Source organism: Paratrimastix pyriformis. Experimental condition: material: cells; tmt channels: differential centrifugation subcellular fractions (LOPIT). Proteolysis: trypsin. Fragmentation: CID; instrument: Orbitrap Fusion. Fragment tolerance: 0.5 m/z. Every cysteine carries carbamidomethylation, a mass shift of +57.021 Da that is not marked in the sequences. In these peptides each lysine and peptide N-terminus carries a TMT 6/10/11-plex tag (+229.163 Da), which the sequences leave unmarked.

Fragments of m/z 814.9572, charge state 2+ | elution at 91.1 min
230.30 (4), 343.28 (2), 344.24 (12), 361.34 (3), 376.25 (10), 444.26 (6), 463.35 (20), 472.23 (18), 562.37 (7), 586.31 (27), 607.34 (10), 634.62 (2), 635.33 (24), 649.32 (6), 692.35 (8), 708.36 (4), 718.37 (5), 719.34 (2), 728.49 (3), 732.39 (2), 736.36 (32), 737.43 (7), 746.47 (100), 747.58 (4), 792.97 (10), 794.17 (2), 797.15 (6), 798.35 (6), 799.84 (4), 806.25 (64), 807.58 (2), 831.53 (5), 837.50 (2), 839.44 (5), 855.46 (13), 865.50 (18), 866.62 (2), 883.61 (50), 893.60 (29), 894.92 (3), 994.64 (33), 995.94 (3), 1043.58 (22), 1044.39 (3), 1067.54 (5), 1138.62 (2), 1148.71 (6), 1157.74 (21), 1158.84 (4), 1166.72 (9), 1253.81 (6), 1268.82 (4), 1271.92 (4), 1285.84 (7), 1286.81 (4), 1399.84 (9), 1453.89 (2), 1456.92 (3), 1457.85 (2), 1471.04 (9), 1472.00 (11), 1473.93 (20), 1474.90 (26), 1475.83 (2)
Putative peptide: NQYTFPSVSK
Estimated confidence: very strong, 99%
Modified residues: only the fixed ones; Calculated monoisotopic mass: 1627.8976 Da; Mass error: +1.4 ppm; Explained intensity: 72%; Backbone bonds with an ion: 9 of 9; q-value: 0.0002; From protein: RING-type domain-containing protein (PAPYR_2627, A0ABQ8UUW8); Location: 1183-1192; Protein's organism: Paratrimastix pyriformis; Residues the ladder does not order: none
Fragment annotation: 344.24 = b1+, 376.25 = y1+, 444.26 = a2+, 463.35 = y2+, 472.23 = b2+, 562.37 = y3+, 607.34 = a3+, 635.33 = b3+, 649.32 = y4+, 708.36 = a4+, 718.37 = b4-H2O+, 719.34 = b4-NH3+, 728.49 = y5-H2O+, 736.36 = b4+, 737.43 = b4+ 13C, 746.47 = y5+, 747.58 = y5+ 13C, 806.25 = precursor-H2O++, 855.46 = a5+, 865.50 = b5-H2O+, 866.62 = b5-H2O+ 13C, 883.61 = b5+, 893.60 = y6+, 994.64 = y7+, 1067.54 = b7+, 1138.62 = a8+, 1148.71 = b8-H2O+, 1157.74 = y8+, 1158.84 = y8+ 13C, 1166.72 = b8+, 1253.81 = b9+, 1285.84 = y9+, 1286.81 = y9+ 13C